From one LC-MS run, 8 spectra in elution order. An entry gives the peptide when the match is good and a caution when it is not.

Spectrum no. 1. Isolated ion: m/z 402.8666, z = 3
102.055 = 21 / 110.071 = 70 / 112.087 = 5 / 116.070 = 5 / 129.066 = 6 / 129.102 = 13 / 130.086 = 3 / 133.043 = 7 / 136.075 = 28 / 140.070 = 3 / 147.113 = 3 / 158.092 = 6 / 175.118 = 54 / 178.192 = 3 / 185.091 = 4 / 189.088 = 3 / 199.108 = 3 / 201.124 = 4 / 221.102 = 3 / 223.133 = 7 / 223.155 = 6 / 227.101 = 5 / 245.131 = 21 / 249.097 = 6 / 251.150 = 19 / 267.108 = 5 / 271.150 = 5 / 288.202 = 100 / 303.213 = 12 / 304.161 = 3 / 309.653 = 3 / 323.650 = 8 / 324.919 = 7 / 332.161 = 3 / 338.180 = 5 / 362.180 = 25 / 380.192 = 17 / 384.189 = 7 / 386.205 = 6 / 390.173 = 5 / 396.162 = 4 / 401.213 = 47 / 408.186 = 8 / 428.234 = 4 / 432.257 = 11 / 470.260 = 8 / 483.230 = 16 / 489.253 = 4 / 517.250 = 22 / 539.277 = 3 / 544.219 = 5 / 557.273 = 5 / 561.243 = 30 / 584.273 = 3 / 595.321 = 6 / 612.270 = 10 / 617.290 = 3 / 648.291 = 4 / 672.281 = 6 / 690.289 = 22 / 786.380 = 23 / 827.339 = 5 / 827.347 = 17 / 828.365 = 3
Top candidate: GRGPDEYEKR
Reliability: fairly high, 90%
Identified fragments: 102.055 Imm-E; 112.087 Imm-R-NH3; 136.075 Imm-Y; 158.092 y1-NH3; 175.118 y1; 271.150 b3; 303.213 y2; 432.257 y3; 483.230 b5; 595.321 y4; 612.270 b6

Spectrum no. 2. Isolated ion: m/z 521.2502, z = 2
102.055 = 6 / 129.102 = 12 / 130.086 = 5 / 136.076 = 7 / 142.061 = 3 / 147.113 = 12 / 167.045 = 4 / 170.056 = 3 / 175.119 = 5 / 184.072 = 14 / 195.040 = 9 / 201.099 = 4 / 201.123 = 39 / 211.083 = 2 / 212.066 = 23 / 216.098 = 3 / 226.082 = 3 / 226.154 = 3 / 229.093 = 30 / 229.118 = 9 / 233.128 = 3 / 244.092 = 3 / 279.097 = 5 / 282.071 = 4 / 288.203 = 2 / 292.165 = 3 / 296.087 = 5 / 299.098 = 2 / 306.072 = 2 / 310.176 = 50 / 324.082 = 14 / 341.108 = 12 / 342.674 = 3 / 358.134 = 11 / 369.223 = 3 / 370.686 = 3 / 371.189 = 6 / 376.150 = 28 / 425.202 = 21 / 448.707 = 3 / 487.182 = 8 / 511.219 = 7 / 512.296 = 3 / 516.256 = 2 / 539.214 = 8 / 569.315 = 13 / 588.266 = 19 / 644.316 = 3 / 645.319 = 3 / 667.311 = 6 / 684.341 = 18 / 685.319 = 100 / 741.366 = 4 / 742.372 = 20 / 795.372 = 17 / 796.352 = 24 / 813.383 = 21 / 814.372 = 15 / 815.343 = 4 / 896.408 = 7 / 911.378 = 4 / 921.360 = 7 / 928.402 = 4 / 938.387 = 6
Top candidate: EVM(+15.99)LENYK
Reliability: very low, 30%
Other possibilities: something unlisted (medium, 70%)
Identified fragments: 102.055 a1; 129.102 y1-H2O; 130.086 y1-NH3; 136.076 Imm-Y; 147.113 y1; 201.123 a2; 229.118 b2; 292.165 y2-H2O; 310.176 y2; 376.150 b3; 795.372 y6-H2O; 796.352 y6-NH3; 813.383 y6
Likely co-fragmented peptide: NNEPYDYK, charge 2, m/z 521.73; its peaks: 229.093 b2; 358.134 b3; 425.202 y3; 588.266 y4; 685.319 y5; 928.402 y7

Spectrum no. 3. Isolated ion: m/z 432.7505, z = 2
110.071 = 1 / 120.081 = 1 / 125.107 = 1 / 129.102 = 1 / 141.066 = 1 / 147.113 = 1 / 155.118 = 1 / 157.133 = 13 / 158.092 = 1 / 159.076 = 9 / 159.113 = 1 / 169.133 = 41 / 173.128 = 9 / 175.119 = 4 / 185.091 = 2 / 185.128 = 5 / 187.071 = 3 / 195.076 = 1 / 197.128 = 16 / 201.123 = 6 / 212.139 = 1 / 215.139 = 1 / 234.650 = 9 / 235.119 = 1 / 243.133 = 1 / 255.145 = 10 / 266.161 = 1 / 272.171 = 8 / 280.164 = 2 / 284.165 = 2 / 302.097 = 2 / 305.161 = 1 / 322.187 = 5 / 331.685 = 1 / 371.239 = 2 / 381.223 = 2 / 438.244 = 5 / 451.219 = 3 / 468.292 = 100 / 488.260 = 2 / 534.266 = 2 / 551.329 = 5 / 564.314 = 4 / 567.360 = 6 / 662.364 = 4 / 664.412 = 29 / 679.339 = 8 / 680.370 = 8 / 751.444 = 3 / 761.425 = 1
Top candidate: AEPVPPVR
Reliability: fairly high, 85%
Other possibilities: something unlisted (very low, 15%)
Identified fragments: 158.092 y1-NH3; 169.133 internal-PV-CO; 175.119 y1; 197.128 internal-PV; 234.650 y4²⁺; 371.239 y3; 468.292 y4; 567.360 y5; 664.412 y6

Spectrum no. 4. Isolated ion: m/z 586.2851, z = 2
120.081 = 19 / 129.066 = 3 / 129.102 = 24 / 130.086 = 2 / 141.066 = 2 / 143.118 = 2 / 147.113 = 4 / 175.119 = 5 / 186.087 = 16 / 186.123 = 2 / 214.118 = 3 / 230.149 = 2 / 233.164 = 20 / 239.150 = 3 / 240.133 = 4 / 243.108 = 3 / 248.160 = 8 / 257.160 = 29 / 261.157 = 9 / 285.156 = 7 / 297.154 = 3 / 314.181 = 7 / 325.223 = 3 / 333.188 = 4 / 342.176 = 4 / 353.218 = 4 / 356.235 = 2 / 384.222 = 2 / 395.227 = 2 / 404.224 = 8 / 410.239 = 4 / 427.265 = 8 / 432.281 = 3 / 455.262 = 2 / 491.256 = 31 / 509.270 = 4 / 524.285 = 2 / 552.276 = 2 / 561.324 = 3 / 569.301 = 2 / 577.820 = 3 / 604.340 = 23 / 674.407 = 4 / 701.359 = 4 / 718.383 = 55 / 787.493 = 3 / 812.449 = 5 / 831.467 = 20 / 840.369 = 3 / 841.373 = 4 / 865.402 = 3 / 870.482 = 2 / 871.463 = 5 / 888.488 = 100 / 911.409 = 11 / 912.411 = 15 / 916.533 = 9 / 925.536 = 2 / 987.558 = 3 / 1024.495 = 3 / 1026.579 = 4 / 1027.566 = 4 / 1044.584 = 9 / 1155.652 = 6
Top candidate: unidentified

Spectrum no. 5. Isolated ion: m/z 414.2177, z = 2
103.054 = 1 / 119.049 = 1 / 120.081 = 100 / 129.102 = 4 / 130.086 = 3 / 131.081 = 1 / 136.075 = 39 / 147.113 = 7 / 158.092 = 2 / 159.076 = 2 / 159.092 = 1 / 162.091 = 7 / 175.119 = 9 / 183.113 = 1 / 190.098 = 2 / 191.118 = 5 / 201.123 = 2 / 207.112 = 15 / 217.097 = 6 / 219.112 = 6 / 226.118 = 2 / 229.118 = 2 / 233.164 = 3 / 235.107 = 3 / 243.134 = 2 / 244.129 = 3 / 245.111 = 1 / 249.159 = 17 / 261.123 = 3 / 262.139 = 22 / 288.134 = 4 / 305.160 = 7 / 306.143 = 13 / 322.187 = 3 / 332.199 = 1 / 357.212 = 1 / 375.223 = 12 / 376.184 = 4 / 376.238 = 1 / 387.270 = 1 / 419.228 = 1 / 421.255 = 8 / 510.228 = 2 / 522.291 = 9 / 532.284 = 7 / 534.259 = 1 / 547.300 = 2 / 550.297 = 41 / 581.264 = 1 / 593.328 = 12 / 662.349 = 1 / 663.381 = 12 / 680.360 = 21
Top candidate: FSAFLDK
Reliability: fairly high, 95%
Identified fragments: 120.081 Imm-F; 129.102 y1-H2O; 130.086 y1-NH3; 131.081 internal-SA-CO; 147.113 y1; 159.076 internal-SA; 191.118 internal-AF-CO; 201.123 internal-LD-CO; 207.112 a2; 217.097 b2-H2O; 219.112 internal-AF; 229.118 internal-LD; 235.107 b2; 244.129 y2-H2O; 245.111 y2-NH3; 262.139 y2; 288.134 b3-H2O; 306.143 b3; 332.199 internal-AFL; 357.212 y3-H2O; 375.223 y3; 376.184 internal-FLD; 419.228 internal-SAFL; 522.291 y4; 593.328 y5; 662.349 y6-H2O; 680.360 y6

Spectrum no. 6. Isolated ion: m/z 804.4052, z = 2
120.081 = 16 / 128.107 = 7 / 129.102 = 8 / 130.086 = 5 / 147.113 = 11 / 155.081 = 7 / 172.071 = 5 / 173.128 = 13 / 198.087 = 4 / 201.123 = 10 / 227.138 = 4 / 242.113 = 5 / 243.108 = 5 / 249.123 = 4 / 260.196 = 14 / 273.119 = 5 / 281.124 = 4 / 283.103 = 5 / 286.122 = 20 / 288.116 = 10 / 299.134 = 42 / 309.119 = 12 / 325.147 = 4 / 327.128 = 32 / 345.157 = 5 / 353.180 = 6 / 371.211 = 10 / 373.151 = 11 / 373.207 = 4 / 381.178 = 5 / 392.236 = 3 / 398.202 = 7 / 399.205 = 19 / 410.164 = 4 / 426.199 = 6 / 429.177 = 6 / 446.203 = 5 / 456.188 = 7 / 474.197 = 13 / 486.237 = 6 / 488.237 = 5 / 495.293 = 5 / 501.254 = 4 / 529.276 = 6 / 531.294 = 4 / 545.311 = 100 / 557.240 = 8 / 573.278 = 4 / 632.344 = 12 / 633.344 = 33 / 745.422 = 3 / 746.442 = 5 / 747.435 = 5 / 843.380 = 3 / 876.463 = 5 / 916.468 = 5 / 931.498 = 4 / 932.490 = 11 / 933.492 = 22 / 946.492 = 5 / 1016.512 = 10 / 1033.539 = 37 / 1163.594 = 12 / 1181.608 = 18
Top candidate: no reliable match

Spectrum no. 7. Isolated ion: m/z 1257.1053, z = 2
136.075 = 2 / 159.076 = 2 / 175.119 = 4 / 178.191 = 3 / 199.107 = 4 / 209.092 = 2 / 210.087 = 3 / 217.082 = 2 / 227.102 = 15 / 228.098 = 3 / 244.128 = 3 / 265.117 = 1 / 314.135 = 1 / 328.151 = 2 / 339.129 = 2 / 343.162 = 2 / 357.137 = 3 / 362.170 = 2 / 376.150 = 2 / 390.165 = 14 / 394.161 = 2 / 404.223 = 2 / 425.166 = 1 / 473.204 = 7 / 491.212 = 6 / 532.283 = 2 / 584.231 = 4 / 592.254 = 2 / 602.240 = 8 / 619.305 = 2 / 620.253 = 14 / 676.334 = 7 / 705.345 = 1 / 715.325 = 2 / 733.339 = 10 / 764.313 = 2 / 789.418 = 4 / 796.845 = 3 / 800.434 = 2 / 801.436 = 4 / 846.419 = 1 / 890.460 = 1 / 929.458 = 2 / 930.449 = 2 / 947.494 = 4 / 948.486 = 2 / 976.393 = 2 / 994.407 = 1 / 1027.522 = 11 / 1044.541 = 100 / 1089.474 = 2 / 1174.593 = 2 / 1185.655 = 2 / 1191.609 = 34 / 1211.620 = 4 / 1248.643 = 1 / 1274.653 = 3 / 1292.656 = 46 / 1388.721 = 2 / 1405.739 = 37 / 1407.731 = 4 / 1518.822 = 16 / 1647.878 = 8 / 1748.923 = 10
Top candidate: unknown

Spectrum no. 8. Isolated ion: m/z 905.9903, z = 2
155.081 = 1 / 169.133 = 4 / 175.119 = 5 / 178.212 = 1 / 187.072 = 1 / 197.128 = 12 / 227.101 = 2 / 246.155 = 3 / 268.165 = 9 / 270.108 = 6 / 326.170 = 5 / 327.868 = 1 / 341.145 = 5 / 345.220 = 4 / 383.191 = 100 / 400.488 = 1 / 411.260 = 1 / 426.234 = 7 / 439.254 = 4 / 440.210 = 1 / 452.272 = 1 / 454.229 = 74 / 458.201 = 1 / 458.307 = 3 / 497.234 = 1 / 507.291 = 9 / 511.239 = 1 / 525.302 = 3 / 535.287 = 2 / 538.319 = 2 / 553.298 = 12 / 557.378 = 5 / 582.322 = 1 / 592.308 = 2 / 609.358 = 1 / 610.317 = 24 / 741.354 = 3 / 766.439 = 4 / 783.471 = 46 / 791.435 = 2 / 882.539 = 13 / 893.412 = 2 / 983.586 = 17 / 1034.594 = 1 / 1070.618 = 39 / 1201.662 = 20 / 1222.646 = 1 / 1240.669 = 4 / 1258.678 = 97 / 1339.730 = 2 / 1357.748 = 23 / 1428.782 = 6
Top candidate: no reliable match

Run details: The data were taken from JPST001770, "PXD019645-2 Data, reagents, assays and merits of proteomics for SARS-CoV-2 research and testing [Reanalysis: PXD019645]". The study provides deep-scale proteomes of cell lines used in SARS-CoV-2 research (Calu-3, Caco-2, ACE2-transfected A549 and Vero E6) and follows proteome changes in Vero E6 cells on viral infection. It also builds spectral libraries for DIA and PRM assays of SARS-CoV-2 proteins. Cell line proteomes, deep-scale with peptide fractionation; LC-MS/MS on an Orbitrap Fusion Lumos; reanalysed with MaxQuant. The peptides result from digestion with trypsin. The measurements were made on Orbitrap Fusion Lumos.